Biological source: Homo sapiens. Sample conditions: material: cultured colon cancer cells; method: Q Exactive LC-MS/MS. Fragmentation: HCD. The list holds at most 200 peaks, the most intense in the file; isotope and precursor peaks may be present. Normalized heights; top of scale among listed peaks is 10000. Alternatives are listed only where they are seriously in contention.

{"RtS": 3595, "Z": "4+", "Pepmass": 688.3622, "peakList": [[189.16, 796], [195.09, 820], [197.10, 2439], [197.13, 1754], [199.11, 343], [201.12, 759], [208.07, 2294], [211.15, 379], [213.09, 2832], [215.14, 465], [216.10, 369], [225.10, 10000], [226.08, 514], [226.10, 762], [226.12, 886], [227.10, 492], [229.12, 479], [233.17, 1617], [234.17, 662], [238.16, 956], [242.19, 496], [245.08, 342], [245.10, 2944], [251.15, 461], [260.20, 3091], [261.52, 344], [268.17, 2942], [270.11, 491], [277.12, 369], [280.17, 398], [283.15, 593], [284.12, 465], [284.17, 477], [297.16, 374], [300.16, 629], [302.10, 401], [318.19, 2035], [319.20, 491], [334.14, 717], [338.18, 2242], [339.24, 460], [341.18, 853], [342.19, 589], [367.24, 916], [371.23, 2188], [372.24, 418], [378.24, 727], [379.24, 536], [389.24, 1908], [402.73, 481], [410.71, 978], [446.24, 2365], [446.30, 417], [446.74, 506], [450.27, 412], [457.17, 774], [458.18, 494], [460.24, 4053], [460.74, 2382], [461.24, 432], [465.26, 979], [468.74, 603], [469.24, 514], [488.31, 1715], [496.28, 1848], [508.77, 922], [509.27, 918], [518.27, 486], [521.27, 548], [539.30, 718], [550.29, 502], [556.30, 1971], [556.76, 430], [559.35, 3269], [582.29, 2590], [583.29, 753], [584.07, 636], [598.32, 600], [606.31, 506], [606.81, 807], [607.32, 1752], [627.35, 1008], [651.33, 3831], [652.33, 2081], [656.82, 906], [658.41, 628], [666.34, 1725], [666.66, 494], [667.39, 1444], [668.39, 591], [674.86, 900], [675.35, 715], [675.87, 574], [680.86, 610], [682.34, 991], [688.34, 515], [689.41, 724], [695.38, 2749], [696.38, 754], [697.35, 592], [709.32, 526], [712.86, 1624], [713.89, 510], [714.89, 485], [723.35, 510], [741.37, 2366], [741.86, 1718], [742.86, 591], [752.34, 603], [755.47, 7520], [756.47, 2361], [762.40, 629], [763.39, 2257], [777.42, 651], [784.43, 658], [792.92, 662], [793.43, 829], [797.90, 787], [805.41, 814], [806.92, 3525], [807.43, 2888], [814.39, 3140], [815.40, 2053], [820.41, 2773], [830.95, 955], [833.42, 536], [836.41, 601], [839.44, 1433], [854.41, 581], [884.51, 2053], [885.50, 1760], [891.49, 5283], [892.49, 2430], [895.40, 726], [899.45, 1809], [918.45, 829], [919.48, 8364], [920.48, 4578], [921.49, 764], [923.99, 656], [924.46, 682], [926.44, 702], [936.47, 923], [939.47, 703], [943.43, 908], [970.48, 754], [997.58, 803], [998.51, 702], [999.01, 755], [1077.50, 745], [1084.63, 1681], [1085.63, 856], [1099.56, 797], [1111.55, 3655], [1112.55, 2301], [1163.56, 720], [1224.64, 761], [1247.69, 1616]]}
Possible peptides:
1. SHLGRPDGVPM(+15.99)PDKYSLEPVAVELK [firm, 99%]
Chemical formula: C122H196N32O38S
Monoisotopic mass: 2749.4109 Da
Explained intensity: 51%
Bond coverage: 16 of 24
From protein: Phosphoglycerate kinase 1 (PGK1, P00558)
Location: 62-86
Neutral mass: 2749.420 Da
Peak labels: {"197.10": "a2+", "197.13": "internal VP", "199.11": "internal EP-CO", "201.12": "internal SL", "213.09": "internal PD", "225.10": "b2+", "226.10": "b2+ isotope", "227.10": "internal EP", "229.12": "internal VE", "242.19": "y2-H2O+", "245.10": "internal PM(+15.99)", "251.15": "internal HL", "260.20": "y2+", "268.17": "internal PVA", "270.11": "internal PDG", "300.16": "internal AVE", "338.18": "b3+", "341.18": "internal PDK", "367.24": "internal PVAV", "371.23": "y3-H2O+", "372.24": "y3-H2O+ isotope", "378.24": "y7++", "389.24": "y3+", "410.71": "b8++", "457.17": "internal PM(+15.99)PD", "458.18": "internal PM(+15.99)PD isotope", "460.24": "b9++", "460.74": "b9++ isotope", "461.24": "b9++ 2nd isotope", "488.31": "y4+", "496.28": "internal PVAVE", "508.77": "b10++", "509.27": "b10++ isotope", "559.35": "y5+", "582.29": "b11++", "658.41": "y6+", "755.47": "y7+", "756.47": "y7+ isotope", "763.39": "b7+", "820.41": "b8+", "884.51": "y8+", "885.50": "y8+ isotope", "891.49": "a9+", "892.49": "a9+ isotope", "919.48": "b9+", "920.48": "b9+ isotope", "921.49": "b9+ 2nd isotope", "1084.63": "y10+", "1085.63": "y10+ isotope", "1099.56": "b11-CH4SO+", "1163.56": "b11+", "1247.69": "y11+"}